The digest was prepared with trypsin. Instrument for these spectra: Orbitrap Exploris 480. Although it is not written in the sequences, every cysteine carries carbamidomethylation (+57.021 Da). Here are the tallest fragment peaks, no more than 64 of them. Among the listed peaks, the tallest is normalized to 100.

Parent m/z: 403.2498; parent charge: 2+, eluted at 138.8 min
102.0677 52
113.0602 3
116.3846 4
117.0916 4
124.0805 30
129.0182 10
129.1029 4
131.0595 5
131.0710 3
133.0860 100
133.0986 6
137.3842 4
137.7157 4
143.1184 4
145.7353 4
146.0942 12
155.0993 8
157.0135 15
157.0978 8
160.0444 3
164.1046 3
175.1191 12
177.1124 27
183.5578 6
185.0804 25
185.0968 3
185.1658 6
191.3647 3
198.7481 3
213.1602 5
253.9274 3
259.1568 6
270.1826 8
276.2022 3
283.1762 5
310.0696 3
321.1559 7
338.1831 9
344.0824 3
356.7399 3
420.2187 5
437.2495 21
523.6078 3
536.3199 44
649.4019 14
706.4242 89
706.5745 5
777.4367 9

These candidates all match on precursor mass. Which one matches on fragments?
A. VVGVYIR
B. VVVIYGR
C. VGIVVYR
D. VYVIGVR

VGIVVYR, candidate C. b and y ions matched in the spectrum: 2 for A, 2 for B, 8 for C and 2 for D.

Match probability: 0.99
Peaks accounted for: 175.1191 y1+ | 338.1831 y2+ | 437.2495 y3+ | 536.3199 y4+ | 649.4019 y5+ | 706.4242 y6+ | 157.0978 b2+ | 270.1826 b3+ | 321.1559 y2-NH3+ | 420.2187 y3-NH3+ | 129.1029 a2+